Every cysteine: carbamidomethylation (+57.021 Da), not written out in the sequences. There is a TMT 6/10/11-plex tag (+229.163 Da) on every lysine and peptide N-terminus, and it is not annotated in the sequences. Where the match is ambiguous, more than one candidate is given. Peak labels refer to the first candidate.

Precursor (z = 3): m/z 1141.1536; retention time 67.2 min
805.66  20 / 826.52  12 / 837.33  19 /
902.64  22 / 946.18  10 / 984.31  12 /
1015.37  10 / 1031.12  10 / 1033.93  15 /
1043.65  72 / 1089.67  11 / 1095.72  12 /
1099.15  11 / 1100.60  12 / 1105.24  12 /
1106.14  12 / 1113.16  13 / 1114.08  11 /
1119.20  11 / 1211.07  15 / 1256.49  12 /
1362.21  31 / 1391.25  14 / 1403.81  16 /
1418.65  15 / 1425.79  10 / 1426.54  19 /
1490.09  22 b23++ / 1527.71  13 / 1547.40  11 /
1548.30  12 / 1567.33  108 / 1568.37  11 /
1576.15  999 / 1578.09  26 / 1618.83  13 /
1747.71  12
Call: ENENGEEEEEEAEFGEEDLFHQQGDPR (90%)
Modified residues: only the fixed ones
Theoretical neutral mass: 3420.4341 Da
Intensity explained: 1%
Bond coverage: 1 of 26
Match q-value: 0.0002
Species: Homo sapiens
Precursor neutral mass: 3420.439 Da
Order not shown by the fragments: E1-Q23, G24-R27

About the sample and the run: organism=Homo sapiens. Recorded for this sample: material: cells; health: high grade serous ovarian cancer; extract: acetyl-lysine peptide enrichment (acetylome); multiplexed conditions: cell line pairs (platinum-sensitive and resistant), carboplatin 8 h, 24 h or vehicle, plus bridge channel. Digestion was done with trypsin. Instrument and fragmentation method: Orbitrap Fusion, CID. Fragments were measured at unit resolution, so match them within 0.5 m/z.